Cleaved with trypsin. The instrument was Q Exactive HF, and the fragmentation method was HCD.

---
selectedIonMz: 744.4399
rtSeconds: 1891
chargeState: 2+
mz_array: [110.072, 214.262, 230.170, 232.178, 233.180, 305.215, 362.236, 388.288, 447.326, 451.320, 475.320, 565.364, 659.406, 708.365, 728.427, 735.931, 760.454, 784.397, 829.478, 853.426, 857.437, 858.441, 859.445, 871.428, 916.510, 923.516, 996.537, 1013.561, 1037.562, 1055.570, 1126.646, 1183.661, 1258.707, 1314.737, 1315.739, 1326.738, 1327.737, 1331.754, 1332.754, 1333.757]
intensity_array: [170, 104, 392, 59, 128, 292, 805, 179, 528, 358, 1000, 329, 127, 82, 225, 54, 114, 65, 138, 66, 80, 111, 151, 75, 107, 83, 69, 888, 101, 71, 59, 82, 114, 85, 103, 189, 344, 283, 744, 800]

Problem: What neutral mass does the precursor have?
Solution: Subtract 1.00728 from the m/z and multiply the result by 2: 1486.865 Da.

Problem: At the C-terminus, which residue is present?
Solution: Lysine, i.e. K.

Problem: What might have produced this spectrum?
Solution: [TMTpro]-GLPSTYNK[TMTpro] [secure, 99%]

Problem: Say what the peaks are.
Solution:
- cleaved tag, 305.215
- b1, 362.236
- a2, 447.326
- y1, 451.320
- b2, 475.320
- y2, 565.364
- b4, 659.406
- y3, 728.427
- precursor-NH3++, 735.931
- b5, 760.454
- y4, 829.478
- y5, 916.510
- b6, 923.516
- y6-NH3, 996.537
- y6, 1013.561
- b7, 1037.562
- y7, 1126.646

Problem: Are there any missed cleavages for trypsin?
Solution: None were missed.

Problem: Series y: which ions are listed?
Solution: y1, y2, y3, y4, y5, y6 and y7.